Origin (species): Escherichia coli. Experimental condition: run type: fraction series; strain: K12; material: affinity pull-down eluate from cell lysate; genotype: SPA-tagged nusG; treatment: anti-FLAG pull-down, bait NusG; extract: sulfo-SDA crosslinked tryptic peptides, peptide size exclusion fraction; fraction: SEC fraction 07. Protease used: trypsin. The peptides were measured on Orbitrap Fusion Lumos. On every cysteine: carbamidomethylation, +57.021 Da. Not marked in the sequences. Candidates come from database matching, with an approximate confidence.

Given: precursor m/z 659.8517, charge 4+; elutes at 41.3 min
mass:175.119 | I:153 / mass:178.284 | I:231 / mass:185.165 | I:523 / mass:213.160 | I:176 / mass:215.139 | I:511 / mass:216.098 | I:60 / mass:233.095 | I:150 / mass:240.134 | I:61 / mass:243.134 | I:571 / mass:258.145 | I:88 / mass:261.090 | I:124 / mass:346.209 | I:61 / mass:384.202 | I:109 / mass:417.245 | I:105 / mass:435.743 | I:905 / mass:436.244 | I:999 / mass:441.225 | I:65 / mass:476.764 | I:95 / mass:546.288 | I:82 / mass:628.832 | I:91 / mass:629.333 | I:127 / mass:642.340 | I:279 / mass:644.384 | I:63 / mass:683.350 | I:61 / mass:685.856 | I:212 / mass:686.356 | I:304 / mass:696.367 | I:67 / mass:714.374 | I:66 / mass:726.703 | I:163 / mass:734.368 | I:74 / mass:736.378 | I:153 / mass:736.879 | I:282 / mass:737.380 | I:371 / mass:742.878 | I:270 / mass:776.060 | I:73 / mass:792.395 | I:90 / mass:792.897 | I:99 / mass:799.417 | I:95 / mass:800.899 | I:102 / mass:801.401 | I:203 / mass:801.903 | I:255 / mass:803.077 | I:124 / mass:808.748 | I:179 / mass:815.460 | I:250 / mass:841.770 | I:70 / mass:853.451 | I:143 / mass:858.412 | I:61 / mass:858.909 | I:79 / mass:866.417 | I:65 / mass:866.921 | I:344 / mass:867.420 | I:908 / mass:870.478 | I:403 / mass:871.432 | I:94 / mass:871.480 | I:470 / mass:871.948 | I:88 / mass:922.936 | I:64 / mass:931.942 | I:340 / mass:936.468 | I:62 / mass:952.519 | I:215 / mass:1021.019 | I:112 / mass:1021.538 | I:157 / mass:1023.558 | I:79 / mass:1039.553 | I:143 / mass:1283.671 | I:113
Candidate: LVVFHGLEGSLNSPYAHGLVEAAQK 0.99
Mods: none | Calculated mass: 2635.3758 Da | Precursor error: +0.7 ppm | Explained intensity: 31% | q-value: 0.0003 | Species: Escherichia coli | Precursor neutral mass: 2635.378 Da | Order not fixed by the main ion series: V3-F4, G6-G9, P14-Y15, A16-H17, G18-V20, A23-K25
Ions assigned:
a2 185.165
b2 213.160
y2-NH3 258.145
y3 346.209
internal VFH 384.202
y4 417.245
internal VFHG 441.225
b9++ 476.764
y5 546.288
y12++ 642.340
y13++ 685.856
y13++ isotope 686.356
y21+++ 726.703
y14-NH3++ 734.368
y14++ 742.878
y15++ 799.417
y23+++ 808.748
y8 815.460
y24+++ 841.770
b9 952.519
y20++ 1021.019
b10-H2O 1021.538
y10 1023.558
b10 1039.553
y12 1283.671